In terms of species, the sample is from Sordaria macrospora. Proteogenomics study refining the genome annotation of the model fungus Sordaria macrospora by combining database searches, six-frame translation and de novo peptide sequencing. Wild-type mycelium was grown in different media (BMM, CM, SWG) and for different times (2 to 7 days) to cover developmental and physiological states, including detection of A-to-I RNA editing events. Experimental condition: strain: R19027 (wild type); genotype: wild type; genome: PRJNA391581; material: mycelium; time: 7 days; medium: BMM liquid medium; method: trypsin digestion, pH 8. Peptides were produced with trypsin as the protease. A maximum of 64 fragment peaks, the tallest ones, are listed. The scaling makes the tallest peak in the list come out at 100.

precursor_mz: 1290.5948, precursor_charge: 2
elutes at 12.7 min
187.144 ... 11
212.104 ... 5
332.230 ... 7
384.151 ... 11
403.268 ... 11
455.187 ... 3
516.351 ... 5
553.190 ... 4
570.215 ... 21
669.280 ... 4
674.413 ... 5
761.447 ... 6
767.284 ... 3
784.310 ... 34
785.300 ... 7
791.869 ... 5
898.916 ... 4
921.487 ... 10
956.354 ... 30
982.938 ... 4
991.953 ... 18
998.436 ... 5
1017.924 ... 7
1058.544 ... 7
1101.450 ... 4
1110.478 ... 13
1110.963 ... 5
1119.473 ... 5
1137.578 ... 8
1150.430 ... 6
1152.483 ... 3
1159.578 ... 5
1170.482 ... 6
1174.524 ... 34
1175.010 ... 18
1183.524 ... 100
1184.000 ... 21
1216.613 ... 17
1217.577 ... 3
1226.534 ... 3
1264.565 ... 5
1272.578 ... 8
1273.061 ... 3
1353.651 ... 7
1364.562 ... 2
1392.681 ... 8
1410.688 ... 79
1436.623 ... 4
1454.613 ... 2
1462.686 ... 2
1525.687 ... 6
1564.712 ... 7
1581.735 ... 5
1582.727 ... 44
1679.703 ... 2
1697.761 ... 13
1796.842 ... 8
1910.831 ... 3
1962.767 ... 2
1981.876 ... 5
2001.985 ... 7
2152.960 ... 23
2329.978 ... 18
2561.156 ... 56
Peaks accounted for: 332.230 (y(3) +GKK), 403.268 (y(4) +A), 516.351 (y(5) +I), 674.413 (y(7) +GT), 761.447 (y(8) +S), 921.487 (y(9) +C(cam)), 1058.544 (y(10) +H), 1159.578 (y(11) +T), 1216.613 (y(12) +G), 1353.651 (y(13) +H), 1410.688 (y(14) +G), 1525.687 (y(15) +N(deam)), 1582.727 (y(16) +G), 791.869 (y(16)++), 1697.761 (y(17) +D), 1796.842 (y(18) +V), 898.916 (y(18)++), 991.953 (y(20)++ +AD), 1183.524 (y(24)++), 998.436 (b(10)), 1170.482 (b(12) +GN(deam)), 1364.562 (b(14) +GH), 1392.681 (y(14)-H2O), 1564.712 (y(16)-H2O), 982.938 (y(20)-H2O++), 1174.524 (y(24)-H2O++), 1175.010 (y(24)-NH3++), 1152.483 (b(12)-H2O), 187.144 (a(2)), 212.104 (int(PN)), 384.151 (int(PNGD)), 455.187 (int(PNGDA)), 570.215 (int(PNGDAD))
First choice: TIPNGDADVDGN(deam)GHGTHC(cam)SGTIAGKK
Probability correct: 0.99
Intensity explained: 62%
Protein match: Uncharacterized protein (SMACR_01351, A0A8S8ZR45)
Position in protein: 209-234
Taxon: Sordaria macrospora
Precursor neutral mass: 2579.175 Da